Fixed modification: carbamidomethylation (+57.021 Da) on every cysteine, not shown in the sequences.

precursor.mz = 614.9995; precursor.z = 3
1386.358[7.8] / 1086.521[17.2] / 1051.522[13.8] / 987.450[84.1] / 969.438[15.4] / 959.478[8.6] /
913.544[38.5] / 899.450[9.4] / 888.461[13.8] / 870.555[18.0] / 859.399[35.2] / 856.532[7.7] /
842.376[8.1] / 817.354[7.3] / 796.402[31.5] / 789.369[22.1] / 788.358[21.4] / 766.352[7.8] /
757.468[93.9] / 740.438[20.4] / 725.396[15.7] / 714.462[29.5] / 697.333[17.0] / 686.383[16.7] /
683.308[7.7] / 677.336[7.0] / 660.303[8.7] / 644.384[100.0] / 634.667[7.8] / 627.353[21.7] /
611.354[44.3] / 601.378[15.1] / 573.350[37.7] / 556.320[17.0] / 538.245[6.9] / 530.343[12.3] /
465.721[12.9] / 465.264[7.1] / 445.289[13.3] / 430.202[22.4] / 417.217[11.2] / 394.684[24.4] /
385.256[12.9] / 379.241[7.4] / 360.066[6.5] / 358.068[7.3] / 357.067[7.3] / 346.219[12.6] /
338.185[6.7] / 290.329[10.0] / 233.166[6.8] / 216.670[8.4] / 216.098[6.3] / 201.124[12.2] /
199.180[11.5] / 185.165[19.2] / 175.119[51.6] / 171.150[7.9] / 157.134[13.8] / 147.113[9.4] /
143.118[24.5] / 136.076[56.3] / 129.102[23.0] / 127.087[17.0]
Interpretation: IGVM(+15.99)GGEQAAGVLAQVK(+43.01)R (fairly confident, 90%)
Modifications: oxidation on M4 and carbamylation on K17 | Elemental formula: C77H135N25O25S | Monoisotopic mass: 1841.9782 Da | Bonds covered: 12 of 17 | Order taken from the database: I1-M4, G5-E7
Fragment annotation:
175.119  y1+
346.219  y2+
445.289  y3+
573.350  y4+
644.384  y5+
757.468  y6+
379.241  y6++
856.532  y7+
913.544  y8+
417.217  b4+
660.303  b7+
788.358  b8+
859.399  b9+
987.450  b11+
1086.521  b12+
556.320  y4-NH3+
627.353  y5-NH3+
740.438  y6-NH3+
842.376  b9-NH3+
969.438  b11-H2O+
143.118  a2+

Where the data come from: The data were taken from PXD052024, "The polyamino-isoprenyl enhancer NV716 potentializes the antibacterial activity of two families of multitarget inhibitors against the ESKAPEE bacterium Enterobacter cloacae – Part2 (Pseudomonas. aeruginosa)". The origin of the sample is Pseudomonas aeruginosa BWHPSA046. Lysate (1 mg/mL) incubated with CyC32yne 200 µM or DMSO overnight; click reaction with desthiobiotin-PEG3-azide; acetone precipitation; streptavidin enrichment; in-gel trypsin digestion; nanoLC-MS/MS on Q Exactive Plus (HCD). Recorded for this sample: strain: PAO1; material: total cell lysate; extract: streptavidin enrichment of desthiobiotin-clicked proteins. Proteolytic enzyme: trypsin. Data acquired on Q Exactive Plus. Peaks come from MaxQuant's processed lists, in which most multiply charged fragments are given as 1+.